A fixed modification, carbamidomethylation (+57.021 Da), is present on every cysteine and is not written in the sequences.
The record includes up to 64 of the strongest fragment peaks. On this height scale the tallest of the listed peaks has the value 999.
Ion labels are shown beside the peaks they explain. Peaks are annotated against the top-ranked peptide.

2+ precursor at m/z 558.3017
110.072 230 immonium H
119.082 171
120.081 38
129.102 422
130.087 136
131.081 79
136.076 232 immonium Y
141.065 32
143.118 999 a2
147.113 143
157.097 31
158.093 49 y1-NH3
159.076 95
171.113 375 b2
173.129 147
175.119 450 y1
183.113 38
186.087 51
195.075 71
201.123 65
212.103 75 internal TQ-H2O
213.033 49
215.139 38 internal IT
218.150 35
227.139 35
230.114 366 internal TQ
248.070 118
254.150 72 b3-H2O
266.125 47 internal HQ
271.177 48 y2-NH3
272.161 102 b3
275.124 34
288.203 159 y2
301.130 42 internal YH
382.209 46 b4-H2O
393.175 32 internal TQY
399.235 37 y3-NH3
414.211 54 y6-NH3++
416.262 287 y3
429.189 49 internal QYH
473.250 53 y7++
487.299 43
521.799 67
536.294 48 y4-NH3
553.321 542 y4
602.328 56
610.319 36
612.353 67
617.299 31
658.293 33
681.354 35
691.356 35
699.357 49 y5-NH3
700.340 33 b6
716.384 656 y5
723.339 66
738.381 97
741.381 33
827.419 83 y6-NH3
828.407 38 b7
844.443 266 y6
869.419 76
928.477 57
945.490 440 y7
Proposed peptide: GITQYHQIR - firm, 99%
Mods: none | Elemental formula: C49H78N16O14 | Error: +0.5 ppm | Intensity explained: 70% | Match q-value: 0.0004 | Precursor neutral mass: 1114.589 Da

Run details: Proteins were proteolysed with trypsin. Instrument of acquisition: Q Exactive.